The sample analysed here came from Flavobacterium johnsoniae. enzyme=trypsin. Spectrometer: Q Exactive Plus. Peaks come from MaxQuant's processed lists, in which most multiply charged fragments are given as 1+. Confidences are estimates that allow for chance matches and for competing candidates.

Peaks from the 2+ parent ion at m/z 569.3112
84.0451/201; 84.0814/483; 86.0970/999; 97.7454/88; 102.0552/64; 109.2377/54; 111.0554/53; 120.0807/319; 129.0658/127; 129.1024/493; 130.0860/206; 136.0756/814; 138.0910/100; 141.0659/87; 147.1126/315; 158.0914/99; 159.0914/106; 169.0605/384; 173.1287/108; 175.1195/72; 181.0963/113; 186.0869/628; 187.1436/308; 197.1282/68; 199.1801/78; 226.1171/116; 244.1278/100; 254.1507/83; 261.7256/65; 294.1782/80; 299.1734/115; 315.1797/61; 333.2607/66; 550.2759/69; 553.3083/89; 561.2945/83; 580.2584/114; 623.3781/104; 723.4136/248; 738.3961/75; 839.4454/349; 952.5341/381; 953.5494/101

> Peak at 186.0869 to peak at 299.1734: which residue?
gap=113.0865; residue=leucine or isoleucine (L/I); residue mass=113.0841

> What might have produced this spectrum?
#1 GQLTDSYLIK, 0.99

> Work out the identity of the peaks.
m/z 86.0970: Imm-L/I
m/z 136.0756: Imm-Y
m/z 186.0869: b2
m/z 129.1024: y1-H2O
m/z 84.0814: Imm-K-NH3
m/z 169.0605: b2-NH3
m/z 952.5341: y8
m/z 839.4454: y7
m/z 147.1126: y1
m/z 130.0860: y1-NH3
m/z 84.0451: Imm-Q-NH3
m/z 299.1734: b3
m/z 623.3781: y5
m/z 158.0914: a2
m/z 738.3961: y6

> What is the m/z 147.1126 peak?
mz=147.1126; ion=y1; description=the last residue (K), charge 1+

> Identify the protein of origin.
DUF4861 domain-containing protein (BKM63_20485, A0A1J7BNQ0), residues 370 to 379 (other genes whose proteins hold it: 1).

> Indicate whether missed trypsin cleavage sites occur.
It has none.

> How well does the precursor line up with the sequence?
Theoretical m/z = 569.3111, thus error = +0.1 ppm.